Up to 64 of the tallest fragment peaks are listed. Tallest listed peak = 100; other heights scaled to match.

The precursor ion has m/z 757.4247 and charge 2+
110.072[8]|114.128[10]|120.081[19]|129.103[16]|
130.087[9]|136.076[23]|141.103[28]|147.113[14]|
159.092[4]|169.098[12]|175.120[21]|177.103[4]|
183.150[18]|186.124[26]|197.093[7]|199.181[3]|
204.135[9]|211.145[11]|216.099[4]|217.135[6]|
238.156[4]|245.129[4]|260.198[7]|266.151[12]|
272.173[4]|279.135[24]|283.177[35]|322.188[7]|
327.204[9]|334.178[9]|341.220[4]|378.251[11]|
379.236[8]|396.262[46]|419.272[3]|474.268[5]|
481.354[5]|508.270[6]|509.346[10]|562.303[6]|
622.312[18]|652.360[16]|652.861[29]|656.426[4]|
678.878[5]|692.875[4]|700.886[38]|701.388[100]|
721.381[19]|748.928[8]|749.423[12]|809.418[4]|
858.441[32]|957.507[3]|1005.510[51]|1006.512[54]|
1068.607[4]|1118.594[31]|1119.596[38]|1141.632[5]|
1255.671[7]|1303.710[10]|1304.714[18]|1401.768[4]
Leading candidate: LPK[Carbamidomethyl]IFHVNWFR - 0.90
PTMs: carbamidomethylation on K3
Calculated mass: 1512.8354 Da
Mass error: -0.4 ppm
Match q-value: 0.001
Organism: Homo sapiens
Order not shown by the fragments: none
Interpreted peaks: 110.07 immonium H, 120.08 immonium F, 159.09 immonium W, 175.12 y1, 183.15 a2, 211.15 b2, 322.19 y2, 378.25 b3-H2O, 379.24 b3-NH3, 396.26 b3, 481.35 a4, 508.27 y3, 509.35 b4, 622.31 y4, 652.36 y9^2+, 700.89 y10^2+, 721.38 y5, 858.44 y6, 1005.51 y7, 1006.51 y7 isotope, 1118.59 y8, 1119.60 y8 isotope, 1303.71 y9

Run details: Species: Homo sapiens. Digestion of the proteins employed trypsin. Measured on Q Exactive (HCD).